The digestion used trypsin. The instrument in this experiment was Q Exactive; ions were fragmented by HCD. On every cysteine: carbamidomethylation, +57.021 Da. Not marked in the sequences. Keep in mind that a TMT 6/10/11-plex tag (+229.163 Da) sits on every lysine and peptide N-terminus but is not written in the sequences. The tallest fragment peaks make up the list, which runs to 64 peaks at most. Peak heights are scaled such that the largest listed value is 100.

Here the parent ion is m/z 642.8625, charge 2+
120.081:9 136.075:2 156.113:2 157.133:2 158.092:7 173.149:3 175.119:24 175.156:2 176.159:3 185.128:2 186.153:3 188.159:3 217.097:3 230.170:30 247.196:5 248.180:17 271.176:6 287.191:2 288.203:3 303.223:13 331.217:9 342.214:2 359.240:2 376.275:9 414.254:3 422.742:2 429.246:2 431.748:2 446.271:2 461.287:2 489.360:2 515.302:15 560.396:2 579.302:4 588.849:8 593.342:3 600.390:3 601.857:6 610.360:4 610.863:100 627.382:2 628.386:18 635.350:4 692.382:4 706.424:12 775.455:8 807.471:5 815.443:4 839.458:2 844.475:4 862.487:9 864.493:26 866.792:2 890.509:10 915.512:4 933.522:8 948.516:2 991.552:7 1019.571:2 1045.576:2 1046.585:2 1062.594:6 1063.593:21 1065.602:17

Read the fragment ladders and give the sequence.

The precursor ion at m/z 642.8625 carries charge 2+, so its neutral mass is 1283.710 Da.

Take water plus a proton (19.018) as the start and read the y series from the C-terminus:
y1 175.119: +156.101 = R
y2 288.203: +113.084 = L/I
y3 359.240: +71.037 = A
y4 446.271: +87.031 = S
y5 593.342: +147.071 = F
y6 706.424: +113.082 = L/I
y7 807.471: +101.047 = T
From the last y ion to the intact peptide (MH+): 477.25 = possibly M(+15.99) + T, after taking off the terminal +229.16

Here is the b series, read from the N-terminus and starting from a proton (1.007):
b1 331.217: +330.210 = T with the terminal +229.16
b3 579.302: +248.085 = possibly M(+15.99) + T
b4 692.382: +113.080 = L/I
b5 839.458: +147.076 = F

The complement of y 807.471 lies 147.04 from b 331.217: M(+15.99)

We match the spectrum to TM(+15.99)TLFSALR, calculated mass 1283.711 Da. These steps cannot tell L from I.

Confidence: confident
Fragment matches:
175.119  y1 +R
288.203  y2 +L
359.240  y3 +A
446.271  y4 +S
593.342  y5 +F
706.424  y6 +L
807.471  y7 +T
331.217  b1 +T
579.302  b3 +M(+15.99)T
692.382  b4 +L
839.458  b5 +F
158.092  y1-NH3
271.176  y2-NH3
342.214  y3-NH3
429.246  y4-NH3
890.509  y8-CH4SO
414.254  b2-CH4SO
515.302  b3-CH4SO
628.386  b4-CH4SO
775.455  b5-CH4SO
862.487  b6-CH4SO
933.522  b7-CH4SO
303.223  a1
610.863  p-CH4SO^2
120.081  imm. F
230.170  cleaved tag